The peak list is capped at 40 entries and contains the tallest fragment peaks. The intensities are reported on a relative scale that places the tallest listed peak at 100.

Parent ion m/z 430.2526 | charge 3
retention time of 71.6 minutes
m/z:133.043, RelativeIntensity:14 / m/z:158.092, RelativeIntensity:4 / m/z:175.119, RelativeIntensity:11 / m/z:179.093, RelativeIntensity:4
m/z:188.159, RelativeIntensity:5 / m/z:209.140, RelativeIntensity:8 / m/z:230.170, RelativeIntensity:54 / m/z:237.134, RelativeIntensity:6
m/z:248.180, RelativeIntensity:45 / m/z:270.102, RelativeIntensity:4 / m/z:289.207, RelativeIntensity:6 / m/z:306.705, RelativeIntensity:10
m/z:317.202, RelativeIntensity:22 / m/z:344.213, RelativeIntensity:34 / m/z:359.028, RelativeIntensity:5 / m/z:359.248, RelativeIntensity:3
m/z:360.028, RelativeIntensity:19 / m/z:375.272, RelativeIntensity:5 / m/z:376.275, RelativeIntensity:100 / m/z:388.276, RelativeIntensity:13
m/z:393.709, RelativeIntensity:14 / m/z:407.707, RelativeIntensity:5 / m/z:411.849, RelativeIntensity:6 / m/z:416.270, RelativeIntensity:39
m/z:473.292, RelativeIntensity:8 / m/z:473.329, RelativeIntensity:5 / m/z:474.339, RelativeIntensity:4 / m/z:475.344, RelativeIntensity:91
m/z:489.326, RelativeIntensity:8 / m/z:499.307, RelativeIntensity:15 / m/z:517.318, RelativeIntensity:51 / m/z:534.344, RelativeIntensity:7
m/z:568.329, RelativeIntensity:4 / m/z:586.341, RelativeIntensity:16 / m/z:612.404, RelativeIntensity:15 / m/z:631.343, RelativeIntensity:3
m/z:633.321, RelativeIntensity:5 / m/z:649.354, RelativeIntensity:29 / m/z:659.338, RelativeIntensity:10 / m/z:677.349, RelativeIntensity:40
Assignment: (tmt)-SVTC(cam)HVK(tmt) (prob. 99%)
Modified residues: a TMT 6/10/11-plex tag on the N-terminus, carbamidomethylation on C4 and a TMT 6/10/11-plex tag on K7; Calculated monoisotopic mass: 1287.7375 Da; Matched intensity: 72%; Cleavages seen: 6 of 6; Order not fixed by the main ion series: none
Fragment assignments:
m/z:133.043, RelativeIntensity:14, ann:C(cam) immonium / m/z:158.092, RelativeIntensity:4, ann:n/a / m/z:175.119, RelativeIntensity:11, ann:n/a / m/z:179.093, RelativeIntensity:4, ann:n/a
m/z:188.159, RelativeIntensity:5, ann:n/a / m/z:209.140, RelativeIntensity:8, ann:internal HV-CO / m/z:230.170, RelativeIntensity:54, ann:cleaved tag / m/z:237.134, RelativeIntensity:6, ann:internal HV
m/z:248.180, RelativeIntensity:45, ann:n/a / m/z:270.102, RelativeIntensity:4, ann:n/a / m/z:289.207, RelativeIntensity:6, ann:a1 / m/z:306.705, RelativeIntensity:10, ann:y3²⁺
m/z:317.202, RelativeIntensity:22, ann:b1 / m/z:344.213, RelativeIntensity:34, ann:n/a / m/z:359.028, RelativeIntensity:5, ann:n/a / m/z:359.248, RelativeIntensity:3, ann:y1-NH3
m/z:360.028, RelativeIntensity:19, ann:n/a / m/z:375.272, RelativeIntensity:5, ann:n/a / m/z:376.275, RelativeIntensity:100, ann:y1 / m/z:388.276, RelativeIntensity:13, ann:a2
m/z:393.709, RelativeIntensity:14, ann:n/a / m/z:407.707, RelativeIntensity:5, ann:b5²⁺ / m/z:411.849, RelativeIntensity:6, ann:n/a / m/z:416.270, RelativeIntensity:39, ann:b2
m/z:473.292, RelativeIntensity:8, ann:n/a / m/z:473.329, RelativeIntensity:5, ann:n/a / m/z:474.339, RelativeIntensity:4, ann:n/a / m/z:475.344, RelativeIntensity:91, ann:y2
m/z:489.326, RelativeIntensity:8, ann:a3 / m/z:499.307, RelativeIntensity:15, ann:b3-H2O / m/z:517.318, RelativeIntensity:51, ann:b3 / m/z:534.344, RelativeIntensity:7, ann:n/a
m/z:568.329, RelativeIntensity:4, ann:n/a / m/z:586.341, RelativeIntensity:16, ann:n/a / m/z:612.404, RelativeIntensity:15, ann:y3 / m/z:631.343, RelativeIntensity:3, ann:n/a
m/z:633.321, RelativeIntensity:5, ann:n/a / m/z:649.354, RelativeIntensity:29, ann:a4 / m/z:659.338, RelativeIntensity:10, ann:b4-H2O / m/z:677.349, RelativeIntensity:40, ann:b4

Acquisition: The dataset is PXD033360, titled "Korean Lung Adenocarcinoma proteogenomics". The origin of the sample is Homo sapiens. Recorded for this sample: material: lung tissue; clinical group: never-smoker lung adenocarcinoma without EGFR or ALK alteration; extract: tryptic peptides, high-pH reversed-phase fraction, global proteome; fraction: 6. The protease here was trypsin. MS/MS on Q Exactive, fragmentation by HCD.